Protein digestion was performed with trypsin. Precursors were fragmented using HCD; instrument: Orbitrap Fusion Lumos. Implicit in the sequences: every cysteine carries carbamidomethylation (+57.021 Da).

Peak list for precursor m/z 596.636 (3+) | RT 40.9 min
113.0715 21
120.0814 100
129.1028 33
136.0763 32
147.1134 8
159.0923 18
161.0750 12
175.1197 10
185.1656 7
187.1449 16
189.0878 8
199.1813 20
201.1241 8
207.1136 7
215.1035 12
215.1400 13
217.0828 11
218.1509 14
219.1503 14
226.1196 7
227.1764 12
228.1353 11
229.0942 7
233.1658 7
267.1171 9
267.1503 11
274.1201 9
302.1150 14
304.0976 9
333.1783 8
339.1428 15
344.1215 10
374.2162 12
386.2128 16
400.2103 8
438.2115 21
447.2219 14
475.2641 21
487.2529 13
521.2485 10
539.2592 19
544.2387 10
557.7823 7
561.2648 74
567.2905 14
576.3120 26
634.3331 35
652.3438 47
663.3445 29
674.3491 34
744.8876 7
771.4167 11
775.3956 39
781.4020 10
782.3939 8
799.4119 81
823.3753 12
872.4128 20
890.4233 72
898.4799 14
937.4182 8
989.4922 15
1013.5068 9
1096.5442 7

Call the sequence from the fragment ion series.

Precursor (3+) at m/z 596.636: neutral mass 1786.886 Da.

The y-ion series, read from the C-terminus, with a start of 19.018 (water plus a proton):
y2 218.1509: +199.1331 = a gap that may be A + K (this step gives no order)
y3 333.1783: +115.0274 = D
y4 447.2219: +114.0436 = N
y5 561.2648: +114.0429 = N
y6 674.3491: +113.0843 = L/I
y7 775.3956: +101.0465 = T
y8 890.4233: +115.0277 = D
y9 989.4922: +99.0689 = V
From the end of the y ladder to the whole peptide (MH+): 798.40 = a stretch of undetermined residues

b ladder from the N-terminus, baseline proton = 1.007:
b? 339.1428: +338.1355 = a stretch of undetermined residues
b? 438.2115: +99.0687 = V
b? 539.2592: +101.0477 = T
b? 652.3438: +113.0846 = L/I
b? 799.4119: +147.0681 = F
b? 898.4799: +99.0680 = V
b? 1013.5068: +115.0269 = D

Sequence with mass gaps: [gap 338.1355]VTLFVDTLNND[gap 199.1331]. Leu and Ile weigh the same, so both are written L.

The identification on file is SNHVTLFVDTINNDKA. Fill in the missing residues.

SNH weighs 338.134, for the gap of 338.1355.
KA weighs 199.132, for the gap of 199.1331.
Calculated mass 1786.885 Da; observed 1786.886 Da.

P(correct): 0.99
Assignments: 120.08 -> Imm-F, 187.14 -> internal TL-CO, 189.09 -> internal DT-CO, 201.12 -> y2-NH3+, 215.10 -> internal VD, 215.14 -> internal TL, 217.08 -> internal DT, 218.15 -> y2+, 228.14 -> internal IN, 229.09 -> internal NN, 333.18 -> y3+, 339.14 -> b3+, 344.12 -> internal NND, 400.21 -> b7++, 438.21 -> b4+, 447.22 -> y4+, 521.25 -> b5-H2O+, 539.26 -> b5+, 544.24 -> y5-NH3+, 557.78 -> b10++, 561.26 -> y5+, 634.33 -> b6-H2O+, 652.34 -> b6+, 674.35 -> y6+, 771.42 -> a7+, 775.40 -> y7+, 781.40 -> b7-H2O+, 799.41 -> b7+, 872.41 -> y8-H2O+, 890.42 -> y8+, 898.48 -> b8+, 989.49 -> y9+, 1013.51 -> b9+, 1096.54 -> b10-H2O+